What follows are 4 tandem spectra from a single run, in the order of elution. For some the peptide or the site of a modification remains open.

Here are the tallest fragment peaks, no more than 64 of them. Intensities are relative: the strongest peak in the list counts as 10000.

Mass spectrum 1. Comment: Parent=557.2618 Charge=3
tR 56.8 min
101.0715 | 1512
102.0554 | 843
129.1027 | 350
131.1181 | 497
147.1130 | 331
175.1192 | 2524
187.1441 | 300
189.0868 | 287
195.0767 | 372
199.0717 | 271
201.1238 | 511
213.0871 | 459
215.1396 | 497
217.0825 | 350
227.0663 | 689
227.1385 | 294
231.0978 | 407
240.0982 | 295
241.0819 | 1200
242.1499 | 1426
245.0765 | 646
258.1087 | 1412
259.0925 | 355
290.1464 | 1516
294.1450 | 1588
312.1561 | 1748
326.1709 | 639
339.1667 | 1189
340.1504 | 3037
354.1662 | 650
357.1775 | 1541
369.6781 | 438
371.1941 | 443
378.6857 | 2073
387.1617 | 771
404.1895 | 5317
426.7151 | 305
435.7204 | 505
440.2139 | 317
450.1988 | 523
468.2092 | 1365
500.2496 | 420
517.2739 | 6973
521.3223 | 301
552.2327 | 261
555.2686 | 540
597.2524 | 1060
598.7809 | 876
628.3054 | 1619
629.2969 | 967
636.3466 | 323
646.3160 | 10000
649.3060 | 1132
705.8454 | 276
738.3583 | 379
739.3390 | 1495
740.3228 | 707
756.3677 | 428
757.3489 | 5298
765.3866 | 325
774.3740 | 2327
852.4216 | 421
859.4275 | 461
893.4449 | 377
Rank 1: EEITSSEQEDAFRK selected as M+1
Match probability: 0.90
Formula: C69H109N19O29 | Matched intensity: 13% | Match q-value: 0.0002 | Protein match: Transmembrane 131 like (TMEM131L, A0A8V0YWD0) | Residues: 1280-1293 | Protein's organism: Gallus gallus | Precursor neutral mass: 1668.764 Da (M+1 peak) | Stretches of unproven order: S6-E7, A11-R13
Fragment ions:
101.0715 | 1512 [imm Q]
102.0554 | 843 [a(1)]
129.1027 | 350 [y(1)-H2O]
131.1181 | 497 [n/a]
147.1130 | 331 [y(1)]
175.1192 | 2524 [n/a]
187.1441 | 300 [n/a]
189.0868 | 287 [n/a]
195.0767 | 372 [n/a]
199.0717 | 271 [n/a]
201.1238 | 511 [n/a]
213.0871 | 459 [n/a]
215.1396 | 497 [n/a]
217.0825 | 350 [n/a]
227.0663 | 689 [n/a]
227.1385 | 294 [n/a]
231.0978 | 407 [a(2)]
240.0982 | 295 [n/a]
241.0819 | 1200 [b(2)-H2O]
242.1499 | 1426 [n/a]
245.0765 | 646 [n/a]
258.1087 | 1412 [n/a]
259.0925 | 355 [b(2)]
290.1464 | 1516 [n/a]
294.1450 | 1588 [n/a]
312.1561 | 1748 [n/a]
326.1709 | 639 [n/a]
339.1667 | 1189 [n/a]
340.1504 | 3037 [n/a]
354.1662 | 650 [b(3)-H2O]
357.1775 | 1541 [n/a]
369.6781 | 438 [n/a]
371.1941 | 443 [n/a]
378.6857 | 2073 [n/a]
387.1617 | 771 [n/a]
404.1895 | 5317 [n/a]
426.7151 | 305 [n/a]
435.7204 | 505 [n/a]
440.2139 | 317 [n/a]
450.1988 | 523 [n/a]
468.2092 | 1365 [n/a]
500.2496 | 420 [n/a]
517.2739 | 6973 [n/a]
521.3223 | 301 [y(4)]
552.2327 | 261 [n/a]
555.2686 | 540 [y(9)^2]
597.2524 | 1060 [n/a]
598.7809 | 876 [y(10)^2]
628.3054 | 1619 [n/a]
629.2969 | 967 [n/a]
636.3466 | 323 [y(5)]
646.3160 | 10000 [n/a]
649.3060 | 1132 [y(11)^2]
705.8454 | 276 [y(12)^2]
738.3583 | 379 [n/a]
739.3390 | 1495 [n/a]
740.3228 | 707 [n/a]
756.3677 | 428 [n/a]
757.3489 | 5298 [n/a]
765.3866 | 325 [y(6)]
774.3740 | 2327 [n/a]
852.4216 | 421 [n/a]
859.4275 | 461 [n/a]
893.4449 | 377 [y(7)]

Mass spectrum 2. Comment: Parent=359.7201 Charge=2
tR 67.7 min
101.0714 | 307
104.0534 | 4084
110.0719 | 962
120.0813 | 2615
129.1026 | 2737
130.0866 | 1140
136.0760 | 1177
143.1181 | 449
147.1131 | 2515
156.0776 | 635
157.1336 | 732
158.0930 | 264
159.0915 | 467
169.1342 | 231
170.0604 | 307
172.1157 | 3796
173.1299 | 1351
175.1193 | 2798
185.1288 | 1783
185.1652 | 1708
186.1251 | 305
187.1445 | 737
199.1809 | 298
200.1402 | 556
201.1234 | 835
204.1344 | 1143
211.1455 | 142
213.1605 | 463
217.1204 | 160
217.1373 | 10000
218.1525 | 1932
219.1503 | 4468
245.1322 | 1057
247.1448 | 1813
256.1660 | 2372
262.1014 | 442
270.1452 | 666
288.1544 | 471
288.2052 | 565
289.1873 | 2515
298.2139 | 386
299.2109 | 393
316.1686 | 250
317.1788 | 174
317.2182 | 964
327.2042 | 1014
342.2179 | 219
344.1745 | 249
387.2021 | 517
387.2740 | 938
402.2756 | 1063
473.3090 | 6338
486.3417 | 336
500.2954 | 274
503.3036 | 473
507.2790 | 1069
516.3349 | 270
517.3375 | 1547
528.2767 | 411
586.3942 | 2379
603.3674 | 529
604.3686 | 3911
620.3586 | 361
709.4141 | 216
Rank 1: MIALAAK selected as M+1
Match probability: 0.90
Formula: C32H60N8O8S | Matched intensity: 52% | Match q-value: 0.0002 | Precursor neutral mass: 717.426 Da (M+1 peak) | Stretches of unproven order: none
Fragment ions:
101.0714 | 307 [n/a]
104.0534 | 4084 [imm M]
110.0719 | 962 [n/a]
120.0813 | 2615 [n/a]
129.1026 | 2737 [y(1)-H2O]
130.0866 | 1140 [y(1)-NH3]
136.0760 | 1177 [n/a]
143.1181 | 449 [n/a]
147.1131 | 2515 [y(1)]
156.0776 | 635 [n/a]
157.1336 | 732 [IA-CO internal]
158.0930 | 264 [n/a]
159.0915 | 467 [n/a]
169.1342 | 231 [n/a]
170.0604 | 307 [n/a]
172.1157 | 3796 [n/a]
173.1299 | 1351 [n/a]
175.1193 | 2798 [n/a]
185.1288 | 1783 [IA internal]
185.1652 | 1708 [n/a]
186.1251 | 305 [n/a]
187.1445 | 737 [n/a]
199.1809 | 298 [n/a]
200.1402 | 556 [y(2)-H2O]
201.1234 | 835 [y(2)-NH3]
204.1344 | 1143 [n/a]
211.1455 | 142 [n/a]
213.1605 | 463 [n/a]
217.1204 | 160 [n/a]
217.1373 | 10000 [a(2)]
218.1525 | 1932 [y(2)]
219.1503 | 4468 [n/a]
245.1322 | 1057 [b(2)]
247.1448 | 1813 [n/a]
256.1660 | 2372 [ALA internal]
262.1014 | 442 [n/a]
270.1452 | 666 [n/a]
288.1544 | 471 [n/a]
288.2052 | 565 [n/a]
289.1873 | 2515 [y(3)]
298.2139 | 386 [IAL internal]
299.2109 | 393 [n/a]
316.1686 | 250 [b(3)]
317.1788 | 174 [n/a]
317.2182 | 964 [n/a]
327.2042 | 1014 [ALAA internal]
342.2179 | 219 [n/a]
344.1745 | 249 [n/a]
387.2021 | 517 [n/a]
387.2740 | 938 [n/a]
402.2756 | 1063 [y(4)]
473.3090 | 6338 [y(5)]
486.3417 | 336 [n/a]
500.2954 | 274 [b(5)]
503.3036 | 473 [n/a]
507.2790 | 1069 [n/a]
516.3349 | 270 [n/a]
517.3375 | 1547 [n/a]
528.2767 | 411 [n/a]
586.3942 | 2379 [y(6)]
603.3674 | 529 [n/a]
604.3686 | 3911 [n/a]
620.3586 | 361 [n/a]
709.4141 | 216 [n/a]

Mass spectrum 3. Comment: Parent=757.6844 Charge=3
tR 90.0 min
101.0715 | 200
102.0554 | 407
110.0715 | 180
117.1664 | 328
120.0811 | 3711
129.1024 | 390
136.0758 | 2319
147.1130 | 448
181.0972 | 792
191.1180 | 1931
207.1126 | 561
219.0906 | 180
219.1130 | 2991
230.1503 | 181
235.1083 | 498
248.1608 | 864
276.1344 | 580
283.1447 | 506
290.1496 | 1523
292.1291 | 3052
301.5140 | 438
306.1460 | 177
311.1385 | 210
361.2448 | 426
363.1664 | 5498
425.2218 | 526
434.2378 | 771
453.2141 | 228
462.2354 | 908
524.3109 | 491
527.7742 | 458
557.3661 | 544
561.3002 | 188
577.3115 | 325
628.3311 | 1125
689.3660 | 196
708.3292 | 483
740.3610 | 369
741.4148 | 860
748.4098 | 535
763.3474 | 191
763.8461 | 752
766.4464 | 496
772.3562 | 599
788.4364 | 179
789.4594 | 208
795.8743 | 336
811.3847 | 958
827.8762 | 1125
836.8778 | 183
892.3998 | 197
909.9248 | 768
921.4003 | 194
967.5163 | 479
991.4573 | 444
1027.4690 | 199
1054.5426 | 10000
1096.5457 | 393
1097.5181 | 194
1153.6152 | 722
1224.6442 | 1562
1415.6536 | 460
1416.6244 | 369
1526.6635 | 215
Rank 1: FAAYFQQGDM[+15.9949]ESNGK[+57.0215]YITK
Match probability: 0.75
Competing matches: another sequence or form (prob. 0.25)
Precursor neutral mass: 2270.031 Da
Fragment ions:
101.0715 | 200 [imm Q]
102.0554 | 407 [imm E]
110.0715 | 180 [n/a]
117.1664 | 328 [n/a]
120.0811 | 3711 [imm F]
129.1024 | 390 [y(1)-H2O]
136.0758 | 2319 [imm Y]
147.1130 | 448 [y(1)]
181.0972 | 792 [n/a]
191.1180 | 1931 [a(2)]
207.1126 | 561 [n/a]
219.0906 | 180 [n/a]
219.1130 | 2991 [b(2)]
230.1503 | 181 [y(2)-H2O]
235.1083 | 498 [n/a]
248.1608 | 864 [y(2)]
276.1344 | 580 [n/a]
283.1447 | 506 [n/a]
290.1496 | 1523 [b(3)]
292.1291 | 3052 [n/a]
301.5140 | 438 [n/a]
306.1460 | 177 [AAY internal]
311.1385 | 210 [n/a]
361.2448 | 426 [y(3)]
363.1664 | 5498 [n/a]
425.2218 | 526 [a(4)]
434.2378 | 771 [n/a]
453.2141 | 228 [b(4)]
462.2354 | 908 [n/a]
524.3109 | 491 [y(4)]
527.7742 | 458 [n/a]
557.3661 | 544 [n/a]
561.3002 | 188 [n/a]
577.3115 | 325 [n/a]
628.3311 | 1125 [n/a]
689.3660 | 196 [n/a]
708.3292 | 483 [y(12)^2]
740.3610 | 369 [y(13)-CH4SO^2]
741.4148 | 860 [n/a]
748.4098 | 535 [n/a]
763.3474 | 191 [y(13)-H2O^2]
763.8461 | 752 [y(13)-NH3^2]
766.4464 | 496 [y(6)]
772.3562 | 599 [y(13)^2]
788.4364 | 179 [n/a]
789.4594 | 208 [n/a]
795.8743 | 336 [n/a]
811.3847 | 958 [n/a]
827.8762 | 1125 [y(14)-NH3^2]
836.8778 | 183 [n/a]
892.3998 | 197 [n/a]
909.9248 | 768 [y(15)^2]
921.4003 | 194 [n/a]
967.5163 | 479 [y(8)]
991.4573 | 444 [y(16)^2]
1027.4690 | 199 [n/a]
1054.5426 | 10000 [n/a]
1096.5457 | 393 [n/a]
1097.5181 | 194 [n/a]
1153.6152 | 722 [n/a]
1224.6442 | 1562 [n/a]
1415.6536 | 460 [y(12)]
1416.6244 | 369 [n/a]
1526.6635 | 215 [n/a]

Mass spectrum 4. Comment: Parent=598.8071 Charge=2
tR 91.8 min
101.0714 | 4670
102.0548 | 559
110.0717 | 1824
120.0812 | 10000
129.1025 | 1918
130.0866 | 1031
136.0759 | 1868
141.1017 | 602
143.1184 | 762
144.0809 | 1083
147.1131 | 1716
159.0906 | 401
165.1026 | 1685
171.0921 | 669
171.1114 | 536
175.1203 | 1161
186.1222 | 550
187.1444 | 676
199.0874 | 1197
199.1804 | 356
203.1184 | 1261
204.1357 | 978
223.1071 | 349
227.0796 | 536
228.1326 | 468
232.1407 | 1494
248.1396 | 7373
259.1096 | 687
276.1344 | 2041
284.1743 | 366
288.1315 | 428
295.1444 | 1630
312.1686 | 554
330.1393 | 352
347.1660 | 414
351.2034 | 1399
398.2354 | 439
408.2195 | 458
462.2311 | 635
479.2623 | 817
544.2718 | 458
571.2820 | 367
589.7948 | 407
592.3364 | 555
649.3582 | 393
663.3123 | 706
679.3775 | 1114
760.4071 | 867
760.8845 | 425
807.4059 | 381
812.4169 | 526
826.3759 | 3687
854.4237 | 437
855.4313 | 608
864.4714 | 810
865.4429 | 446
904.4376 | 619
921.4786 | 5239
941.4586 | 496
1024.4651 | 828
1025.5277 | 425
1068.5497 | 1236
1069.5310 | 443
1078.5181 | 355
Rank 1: [+57.0215]-AFGGQSLQFGK
Match probability: 0.65
Competing matches: another sequence or form (prob. 0.35)
Precursor neutral mass: 1195.600 Da
Fragment ions:
101.0714 | 4670 [a(1)]
102.0548 | 559 [n/a]
110.0717 | 1824 [n/a]
120.0812 | 10000 [imm F]
129.1025 | 1918 [y(1)-H2O]
130.0866 | 1031 [y(1)-NH3]
136.0759 | 1868 [n/a]
141.1017 | 602 [n/a]
143.1184 | 762 [n/a]
144.0809 | 1083 [n/a]
147.1131 | 1716 [y(1)]
159.0906 | 401 [n/a]
165.1026 | 1685 [n/a]
171.0921 | 669 [n/a]
171.1114 | 536 [n/a]
175.1203 | 1161 [n/a]
186.1222 | 550 [y(2)-H2O]
187.1444 | 676 [n/a]
199.0874 | 1197 [n/a]
199.1804 | 356 [n/a]
203.1184 | 1261 [n/a]
204.1357 | 978 [y(2)]
223.1071 | 349 [n/a]
227.0796 | 536 [n/a]
228.1326 | 468 [n/a]
232.1407 | 1494 [n/a]
248.1396 | 7373 [a(2)]
259.1096 | 687 [n/a]
276.1344 | 2041 [b(2)]
284.1743 | 366 [n/a]
288.1315 | 428 [n/a]
295.1444 | 1630 [n/a]
312.1686 | 554 [n/a]
330.1393 | 352 [GGQS internal]
347.1660 | 414 [n/a]
351.2034 | 1399 [y(3)]
398.2354 | 439 [n/a]
408.2195 | 458 [n/a]
462.2311 | 635 [y(4)-NH3]
479.2623 | 817 [y(4)]
544.2718 | 458 [n/a]
571.2820 | 367 [n/a]
589.7948 | 407 [n/a]
592.3364 | 555 [n/a]
649.3582 | 393 [n/a]
663.3123 | 706 [n/a]
679.3775 | 1114 [y(6)]
760.4071 | 867 [n/a]
760.8845 | 425 [n/a]
807.4059 | 381 [n/a]
812.4169 | 526 [n/a]
826.3759 | 3687 [n/a]
854.4237 | 437 [n/a]
855.4313 | 608 [n/a]
864.4714 | 810 [n/a]
865.4429 | 446 [n/a]
904.4376 | 619 [n/a]
921.4786 | 5239 [y(9)]
941.4586 | 496 [n/a]
1024.4651 | 828 [n/a]
1025.5277 | 425 [n/a]
1068.5497 | 1236 [y(10)]
1069.5310 | 443 [n/a]
1078.5181 | 355 [n/a]

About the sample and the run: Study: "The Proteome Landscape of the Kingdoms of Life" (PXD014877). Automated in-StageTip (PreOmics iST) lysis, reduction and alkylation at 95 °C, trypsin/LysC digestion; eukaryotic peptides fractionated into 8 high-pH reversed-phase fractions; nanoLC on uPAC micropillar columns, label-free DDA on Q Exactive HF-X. Experimental condition: organism: Gallus gallus; fraction: high-pH fraction 7. Proteins were subjected to digestion with trypsin. MS2 fragmentation method: HCD.